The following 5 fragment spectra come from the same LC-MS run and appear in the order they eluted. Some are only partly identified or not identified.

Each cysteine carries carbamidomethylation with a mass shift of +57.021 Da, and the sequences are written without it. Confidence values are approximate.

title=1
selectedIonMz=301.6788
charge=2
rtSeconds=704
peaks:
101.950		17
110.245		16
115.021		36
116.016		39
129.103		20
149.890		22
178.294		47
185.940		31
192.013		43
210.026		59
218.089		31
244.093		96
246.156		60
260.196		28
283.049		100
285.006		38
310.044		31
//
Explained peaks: none made
Candidate peptides: no peptide assigned

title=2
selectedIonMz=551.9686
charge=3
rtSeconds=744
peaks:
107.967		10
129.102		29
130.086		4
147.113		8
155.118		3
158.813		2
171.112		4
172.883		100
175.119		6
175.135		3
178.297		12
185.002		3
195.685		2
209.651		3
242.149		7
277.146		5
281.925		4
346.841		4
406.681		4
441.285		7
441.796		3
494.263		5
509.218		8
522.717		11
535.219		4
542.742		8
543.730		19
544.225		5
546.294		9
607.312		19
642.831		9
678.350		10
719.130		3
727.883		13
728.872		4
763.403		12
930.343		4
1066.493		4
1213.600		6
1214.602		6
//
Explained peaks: 147.113 -> y1, 494.263 -> y10++, 607.312 -> y12++, 642.831 -> y13++, 678.350 -> y14++, 727.883 -> y15++, 763.403 -> y16++, 441.285 -> b5, 129.102 -> y1-H2O, 130.086 -> y1-NH3, 546.294 -> parent-NH3+++, 242.149 -> int(AVA)
Candidate peptides:
- KAVAAPEGGNKENAAVK: 90%
Molecular formula: C70H120N22O24
Matched intensity: 34%

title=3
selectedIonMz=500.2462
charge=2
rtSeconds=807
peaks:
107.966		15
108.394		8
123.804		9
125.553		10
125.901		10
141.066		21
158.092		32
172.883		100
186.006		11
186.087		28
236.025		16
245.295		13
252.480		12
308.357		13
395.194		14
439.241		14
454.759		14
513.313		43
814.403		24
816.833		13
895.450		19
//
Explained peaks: none made
Candidate peptides: unknown

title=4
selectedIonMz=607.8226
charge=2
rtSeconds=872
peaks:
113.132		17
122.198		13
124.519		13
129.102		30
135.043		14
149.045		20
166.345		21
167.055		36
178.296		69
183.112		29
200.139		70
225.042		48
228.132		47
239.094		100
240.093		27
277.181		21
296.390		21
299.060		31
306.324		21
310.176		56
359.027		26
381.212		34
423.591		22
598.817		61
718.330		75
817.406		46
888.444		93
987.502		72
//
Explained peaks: 718.330 -> y6, 987.502 -> y9, 228.132 -> b2, 129.102 -> y1-H2O, 310.176 -> b3-NH3, 381.212 -> b4-NH3, 200.139 -> a2, 598.817 -> parent-H2O++
Candidate peptides:
- QVVAVDAEQQK: 90%
Molecular formula: C51H87N15O19
Matched intensity: 39%

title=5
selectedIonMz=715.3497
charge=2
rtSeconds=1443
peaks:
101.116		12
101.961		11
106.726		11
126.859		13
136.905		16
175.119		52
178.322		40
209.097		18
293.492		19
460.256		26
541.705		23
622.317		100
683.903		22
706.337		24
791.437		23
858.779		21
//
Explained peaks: none made
Candidate peptides: no confident match

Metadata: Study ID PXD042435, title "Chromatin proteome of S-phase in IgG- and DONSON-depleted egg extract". This one is from Xenopus laevis. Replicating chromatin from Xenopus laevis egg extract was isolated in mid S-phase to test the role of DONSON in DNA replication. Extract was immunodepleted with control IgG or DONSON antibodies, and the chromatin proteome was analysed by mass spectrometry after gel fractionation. Recorded for this sample: material: egg extract replicating chromatin; fraction: band 01. Protein digestion was performed with trypsin. Acquisition instrument: Orbitrap Fusion Lumos.